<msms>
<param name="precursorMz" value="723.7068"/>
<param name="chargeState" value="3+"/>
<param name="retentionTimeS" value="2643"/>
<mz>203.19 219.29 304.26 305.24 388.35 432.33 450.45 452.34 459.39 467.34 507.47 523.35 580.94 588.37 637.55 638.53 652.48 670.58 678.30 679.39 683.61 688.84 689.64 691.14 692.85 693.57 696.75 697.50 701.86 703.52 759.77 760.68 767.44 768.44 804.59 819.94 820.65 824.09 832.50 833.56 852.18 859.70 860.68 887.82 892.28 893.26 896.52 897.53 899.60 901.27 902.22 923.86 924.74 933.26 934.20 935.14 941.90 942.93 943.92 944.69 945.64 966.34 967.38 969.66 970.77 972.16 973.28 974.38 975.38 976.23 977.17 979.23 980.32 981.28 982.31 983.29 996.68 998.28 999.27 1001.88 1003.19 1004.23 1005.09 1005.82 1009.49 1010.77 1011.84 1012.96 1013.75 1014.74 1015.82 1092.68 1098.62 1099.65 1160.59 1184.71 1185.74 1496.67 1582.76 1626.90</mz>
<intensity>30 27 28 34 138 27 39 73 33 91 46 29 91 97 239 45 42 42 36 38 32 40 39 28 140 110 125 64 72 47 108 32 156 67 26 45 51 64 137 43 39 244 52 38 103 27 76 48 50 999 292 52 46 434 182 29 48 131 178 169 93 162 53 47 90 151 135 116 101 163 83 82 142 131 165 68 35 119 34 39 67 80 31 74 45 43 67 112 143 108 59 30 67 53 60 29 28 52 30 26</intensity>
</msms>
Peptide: [+304.2054]-M[+15.9949]AEDELFNK[+304.2054]YER (near certain)
PTMs: an iTRAQ 8-plex tag on the N-terminus, oxidation on M1 and an iTRAQ 8-plex tag on K9
Molecular formula: C81[13C]14H149N23[15N]2O30S
Intensity explained: 28%
Measured neutral mass: 2168.099 Da
Identified fragments:
304.26 y2
452.34 b1
467.34 y3
523.35 b2
580.94 y6^2
637.55 y7^2
652.48 b3
692.85 y8-H2O^2
701.86 y8^2
759.77 y9^2
767.44 b4
768.44 b4 isotope
824.09 y10^2
852.18 b9^2
859.70 y11^2
896.52 b5
897.53 b5 isotope
899.60 y4
933.26 b10^2
998.28 b11^2
1009.49 b6
1013.75 y5
1014.74 y5 isotope
1160.59 y6

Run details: Organism: Rattus rattus. Recorded for this sample: material: INS-1E insulinoma cells; strain: INS-1E. The protease here was trypsin. For these measurements the instrument was LTQ Orbitrap Velos and fragmentation was done by CID. Fragment masses are of low resolution, good to about 0.5 m/z.